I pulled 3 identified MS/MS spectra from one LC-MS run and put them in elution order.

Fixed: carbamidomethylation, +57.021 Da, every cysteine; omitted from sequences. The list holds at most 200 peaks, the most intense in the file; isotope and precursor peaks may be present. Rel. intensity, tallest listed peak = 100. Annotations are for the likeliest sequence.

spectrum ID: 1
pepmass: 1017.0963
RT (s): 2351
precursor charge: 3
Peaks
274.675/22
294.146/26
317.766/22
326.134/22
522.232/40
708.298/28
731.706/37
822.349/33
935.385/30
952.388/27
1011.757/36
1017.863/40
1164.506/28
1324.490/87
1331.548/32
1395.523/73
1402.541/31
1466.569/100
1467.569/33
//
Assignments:
y13: 1466.569
y11: 1324.490
y12: 1395.523
y4: 522.232
y13 13C: 1467.569
y7: 822.349
b9-NH3: 935.385
y6: 708.298
y2: 294.146
b3-NH3: 326.134
Candidate sequences:
  QVDGDNSHVEM(ox)K(gg)LAADEEENADNNM(ox)K, 0.90
Chemical formula: C119H189N37O53S2
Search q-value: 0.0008
Measured neutral mass: 3048.267 Da

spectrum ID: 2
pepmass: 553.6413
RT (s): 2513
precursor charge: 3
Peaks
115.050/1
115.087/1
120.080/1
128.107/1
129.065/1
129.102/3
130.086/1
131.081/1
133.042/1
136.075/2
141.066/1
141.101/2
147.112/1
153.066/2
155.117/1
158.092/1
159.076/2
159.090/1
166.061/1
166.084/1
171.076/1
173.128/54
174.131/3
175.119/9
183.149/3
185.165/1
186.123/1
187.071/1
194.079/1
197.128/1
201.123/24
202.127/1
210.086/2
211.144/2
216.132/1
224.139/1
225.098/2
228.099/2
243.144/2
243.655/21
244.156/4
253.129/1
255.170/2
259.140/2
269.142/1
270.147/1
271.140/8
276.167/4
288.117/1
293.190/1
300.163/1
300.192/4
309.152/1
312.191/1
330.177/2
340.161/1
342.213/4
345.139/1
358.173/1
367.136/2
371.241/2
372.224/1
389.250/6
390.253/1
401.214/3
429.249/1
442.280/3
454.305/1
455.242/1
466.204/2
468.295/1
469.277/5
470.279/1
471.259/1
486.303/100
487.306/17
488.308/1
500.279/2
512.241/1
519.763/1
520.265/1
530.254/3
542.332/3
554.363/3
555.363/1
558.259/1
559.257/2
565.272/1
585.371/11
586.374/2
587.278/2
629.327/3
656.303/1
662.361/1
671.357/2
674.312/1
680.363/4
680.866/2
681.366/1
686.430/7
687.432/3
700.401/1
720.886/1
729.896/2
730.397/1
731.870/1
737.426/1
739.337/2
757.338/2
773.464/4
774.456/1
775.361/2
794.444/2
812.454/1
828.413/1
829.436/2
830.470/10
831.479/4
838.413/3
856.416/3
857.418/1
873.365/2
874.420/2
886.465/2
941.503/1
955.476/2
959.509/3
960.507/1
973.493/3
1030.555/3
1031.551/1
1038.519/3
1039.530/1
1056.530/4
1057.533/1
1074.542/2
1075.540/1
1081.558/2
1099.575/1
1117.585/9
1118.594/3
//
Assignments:
y4: 486.303
a2: 173.128
b2: 201.123
y4²⁺: 243.655
y4 13C: 487.306
y5: 585.371
y8: 830.470
y11: 1117.585
y1: 175.119
y3: 389.250
y4-NH3: 469.277
y4²⁺ 13C: 244.156
b10-H2O: 1056.530
y2: 276.167
b3: 300.192
internal-VK(gg): 342.213
y8 13C: 831.479
y12²⁺: 680.363
y10: 1030.555
y9: 959.509
internal-K(gg)SAE: 530.254
b4: 542.332
y11 13C: 1118.594
a2 13C: 174.131
b9: 973.493
internal-K(gg)SA: 401.214
internal-PL-CO: 183.149
internal-K(gg)S: 330.177
y12²⁺ 13C: 680.866
internal-SA: 159.076
y2-NH3: 259.140
b9-H2O: 955.476
b7: 829.436
b10: 1074.542
y5 13C: 586.374
y13²⁺: 729.896
y3-H2O: 371.241
internal-PL: 211.144
b8: 886.465
y12-H2O²⁺: 671.357
internal-VK(gg)SA: 500.279
y4 13C2: 488.308
b2 13C: 202.127
b10-H2O 13C: 1057.533
y11-H2O: 1099.575
y4-H2O: 468.295
y8-H2O: 812.454
y10 13C: 1031.551
internal-SAEG: 345.139
internal-VK(gg)S: 429.249
y9 13C: 960.507
y13²⁺ 13C: 730.397
y12²⁺ 13C2: 681.366
internal-SA-CO: 131.081
y9-H2O: 941.503
y5²⁺: 293.190
y3 13C: 390.253
y13-H2O²⁺: 720.886
b10 13C: 1075.540
b6: 700.401
internal-SAE: 288.117
y3-H2O²⁺: 186.123
y1-NH3: 158.092
internal-VP: 197.128
y4-NH3 13C: 470.279
internal-PLT: 312.191
y9-H2O²⁺: 471.259
internal-EG: 187.071
y3-NH3: 372.224
internal-SA-H2O: 141.066
Candidate sequences:
  SLVK(gg)SAEGSTVPLTR, 0.99
Chemical formula: C70H123N21O25
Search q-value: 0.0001
Measured neutral mass: 1657.902 Da

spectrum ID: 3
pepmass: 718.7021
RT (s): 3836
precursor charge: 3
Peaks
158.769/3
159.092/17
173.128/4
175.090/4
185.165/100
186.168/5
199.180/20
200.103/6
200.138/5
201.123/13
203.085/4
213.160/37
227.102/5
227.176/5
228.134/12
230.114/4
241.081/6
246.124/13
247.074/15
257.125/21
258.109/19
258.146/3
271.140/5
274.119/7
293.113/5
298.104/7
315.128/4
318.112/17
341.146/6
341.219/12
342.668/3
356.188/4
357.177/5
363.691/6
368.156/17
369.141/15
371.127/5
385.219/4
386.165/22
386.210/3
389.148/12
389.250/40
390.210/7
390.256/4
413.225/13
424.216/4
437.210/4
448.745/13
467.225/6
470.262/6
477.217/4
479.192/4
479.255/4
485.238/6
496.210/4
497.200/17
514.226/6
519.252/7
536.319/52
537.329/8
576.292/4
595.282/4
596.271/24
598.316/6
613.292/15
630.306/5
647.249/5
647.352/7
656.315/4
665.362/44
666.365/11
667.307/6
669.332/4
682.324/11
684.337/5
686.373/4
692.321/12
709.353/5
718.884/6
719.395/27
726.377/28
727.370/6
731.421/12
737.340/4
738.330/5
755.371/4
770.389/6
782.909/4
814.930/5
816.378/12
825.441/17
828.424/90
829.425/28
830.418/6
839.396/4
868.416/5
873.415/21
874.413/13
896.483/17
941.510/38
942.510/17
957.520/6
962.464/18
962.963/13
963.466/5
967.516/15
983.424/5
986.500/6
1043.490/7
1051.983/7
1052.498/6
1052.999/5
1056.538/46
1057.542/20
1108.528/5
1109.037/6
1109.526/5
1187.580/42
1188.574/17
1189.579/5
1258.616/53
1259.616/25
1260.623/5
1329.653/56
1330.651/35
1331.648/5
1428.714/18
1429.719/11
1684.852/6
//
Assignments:
a2: 185.165
y5: 828.424
y10: 1329.653
y9: 1258.616
y3: 536.319
y7: 1056.538
y4: 665.362
y8: 1187.580
y2: 389.250
y6: 941.510
b2: 213.160
y10 13C: 1330.651
y5 13C: 829.425
b7: 726.377
y9 13C: 1259.616
internal-QEGA: 386.165
internal-GAQ: 257.125
y7 13C: 1057.542
internal-QE: 258.109
y11: 1428.714
y16-H2O²⁺: 962.464
internal-AMD: 318.112
b8: 825.441
y8 13C: 1188.574
y6 13C: 942.510
b9: 896.483
b10: 967.516
internal-MD: 247.074
y16-H2O²⁺ 13C: 962.963
b3: 341.219
internal-AAMD: 389.148
internal-VQ: 228.134
internal-YEFK(gg): 682.324
y11 13C: 1429.719
y4 13C: 666.365
y4-H2O: 647.352
internal-FK(gg): 390.210
internal-EFK(gg): 519.252
y14: 1684.852
b4: 470.262
internal-AQ: 200.103
y12-NH3²⁺: 770.389
b6: 598.316
internal-YE: 293.113
a2 13C: 186.168
y8 13C2: 1189.579
internal-VQ-CO: 200.138
y10 13C2: 1331.648
y9 13C2: 1260.623
internal-VQE: 357.177
b7-NH3: 709.353
y16-H2O²⁺ 13C2: 963.466
internal-QE-CO: 230.114
internal-QEG: 315.128
y10-H2O²⁺: 656.315
internal-AM-CO: 175.090
y2 13C: 390.256
internal-AM: 203.085
Candidate sequences:
  LVQEGAQVAAMDLYEFK(gg)K, 0.90
  LVQEGAQVAAMDLYEFKK(gg), 0.10
The peaks do not settle the modification site.
Chemical formula: C96H152N24O30S
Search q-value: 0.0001
Measured neutral mass: 2153.084 Da

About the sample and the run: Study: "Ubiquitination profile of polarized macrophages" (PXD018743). Origin (species): Mus musculus. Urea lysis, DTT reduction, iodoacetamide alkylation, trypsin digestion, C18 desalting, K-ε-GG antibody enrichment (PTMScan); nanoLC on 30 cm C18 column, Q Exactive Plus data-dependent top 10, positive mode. Sample conditions: material: macrophages; treatment: vehicle (PBS); extract: K-ε-GG ubiquitin remnant peptide enrichment. The peptides result from digestion with trypsin. Peptide fragmentation: HCD.